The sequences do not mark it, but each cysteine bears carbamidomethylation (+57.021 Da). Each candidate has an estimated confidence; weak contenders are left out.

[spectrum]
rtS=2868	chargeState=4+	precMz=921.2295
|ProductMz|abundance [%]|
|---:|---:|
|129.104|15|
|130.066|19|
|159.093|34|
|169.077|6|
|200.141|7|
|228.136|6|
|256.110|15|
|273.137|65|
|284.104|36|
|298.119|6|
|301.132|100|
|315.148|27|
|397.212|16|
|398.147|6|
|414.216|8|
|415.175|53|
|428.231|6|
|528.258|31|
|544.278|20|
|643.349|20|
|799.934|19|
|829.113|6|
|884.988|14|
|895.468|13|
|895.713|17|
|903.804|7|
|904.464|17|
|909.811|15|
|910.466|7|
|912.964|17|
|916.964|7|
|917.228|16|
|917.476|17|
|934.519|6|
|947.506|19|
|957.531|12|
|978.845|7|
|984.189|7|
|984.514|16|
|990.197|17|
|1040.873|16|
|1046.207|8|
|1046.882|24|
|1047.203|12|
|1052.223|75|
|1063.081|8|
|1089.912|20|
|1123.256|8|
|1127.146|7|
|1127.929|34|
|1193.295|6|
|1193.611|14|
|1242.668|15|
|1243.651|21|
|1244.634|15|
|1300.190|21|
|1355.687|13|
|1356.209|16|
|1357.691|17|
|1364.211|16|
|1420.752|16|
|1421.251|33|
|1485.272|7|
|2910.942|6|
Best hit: NWNIWQIQDSSGKEQVGIKINGQTQSVVFSYK
Certainty: 0.99
Formula: C165H253N45O51
Theoretical neutral mass: 3680.8587 Da
Residues the ladder does not order: N1-W2, S10-K13, E14-Q15, G17-I18, K19-I20, G22-V27, S30-K32
Assignments:
129.104 y1-H2O
159.093 Imm-W
200.141 int. NI-CO
228.136 int. NI
273.137 a2
284.104 b2-NH3
301.132 b2
315.148 int. WQ
397.212 y3
398.147 b3-NH3
414.216 int. WNI
415.175 b3
428.231 int. IWQ
528.258 b4
544.278 y4
643.349 y5
799.934 y14++
884.988 y16++
909.811 y25+++
916.964 p-NH3++++
934.519 y17++
947.506 y26+++
990.197 y27+++
1046.882 b28+++
1052.223 y28+++
1063.081 y19++
1089.912 y29+++
1127.929 y30+++
1242.668 y23++
1243.651 y11
1300.190 y24++
1355.687 y25-NH3++
1357.691 y12
1364.211 y25++
1420.752 y26++
1421.251 y26++ iso1

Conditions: Source organism: Homo sapiens. The protein sample was treated with trypsin for digestion. Fragmented by HCD.